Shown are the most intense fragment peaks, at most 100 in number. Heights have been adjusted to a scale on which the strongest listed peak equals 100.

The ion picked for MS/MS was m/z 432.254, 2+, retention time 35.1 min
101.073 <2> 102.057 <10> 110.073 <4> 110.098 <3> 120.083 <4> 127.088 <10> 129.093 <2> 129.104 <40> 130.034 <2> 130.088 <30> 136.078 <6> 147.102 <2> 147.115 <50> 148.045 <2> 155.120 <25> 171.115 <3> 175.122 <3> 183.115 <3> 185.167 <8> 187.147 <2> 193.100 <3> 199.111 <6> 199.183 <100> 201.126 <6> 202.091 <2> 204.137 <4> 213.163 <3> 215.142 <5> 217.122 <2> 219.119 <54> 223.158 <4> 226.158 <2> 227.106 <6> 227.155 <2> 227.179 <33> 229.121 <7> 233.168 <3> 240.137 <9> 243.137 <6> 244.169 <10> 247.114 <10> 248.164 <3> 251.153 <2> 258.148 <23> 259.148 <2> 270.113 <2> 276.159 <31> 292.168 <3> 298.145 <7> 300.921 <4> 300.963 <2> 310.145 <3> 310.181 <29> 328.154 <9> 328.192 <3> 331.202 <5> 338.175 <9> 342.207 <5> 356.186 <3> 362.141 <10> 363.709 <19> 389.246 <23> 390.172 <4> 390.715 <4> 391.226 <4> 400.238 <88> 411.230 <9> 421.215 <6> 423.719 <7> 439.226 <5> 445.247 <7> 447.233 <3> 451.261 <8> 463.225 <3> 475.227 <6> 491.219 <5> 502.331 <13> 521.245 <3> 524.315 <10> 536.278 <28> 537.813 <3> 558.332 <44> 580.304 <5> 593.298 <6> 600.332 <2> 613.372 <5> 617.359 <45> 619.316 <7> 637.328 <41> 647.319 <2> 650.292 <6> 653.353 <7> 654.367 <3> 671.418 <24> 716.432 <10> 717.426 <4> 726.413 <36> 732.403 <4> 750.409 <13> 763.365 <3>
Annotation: 102.057 = imm(E), 129.104 = y1-H2O+, 130.088 = y1-NH3+, 136.078 = imm(Y), 147.115 = y1+, 199.183 = a2+, 227.179 = b2+, 292.168 = y2-H2O+, 310.145 = internal TPE-H2O, 310.181 = y2+, 328.154 = internal TPE, 390.172 = internal PEY, 421.215 = y3-H2O+, 439.226 = y3+, 491.219 = internal TPEY, 536.278 = y4+, 619.316 = y5-H2O+, 637.328 = y5+, 732.403 = y6-H2O+, 750.409 = y6+
Likeliest peptide: IITPEYK
Assignment confidence: confident, 99%
Intensity explained: 36%
Likely co-fragmented peptide: M(+15.99)VDIIEK (2+), giving 247.114 = b2+, 276.159 = y2+, 362.141 = b3+, 389.246 = y3+, 475.227 = b4+, 502.331 = y4+, 617.359 = y5+, 716.432 = y6+

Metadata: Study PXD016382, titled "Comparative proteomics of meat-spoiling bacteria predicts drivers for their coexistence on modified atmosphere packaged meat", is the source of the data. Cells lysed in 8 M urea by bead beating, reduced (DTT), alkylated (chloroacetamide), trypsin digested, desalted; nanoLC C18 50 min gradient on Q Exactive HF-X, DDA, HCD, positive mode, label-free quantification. Recorded for this sample: material: bacterial cells; medium: meat simulation medium; time: exponential growth phase. The digest was prepared with trypsin. Fragment spectra were generated by HCD and measured on Q Exactive HF-X.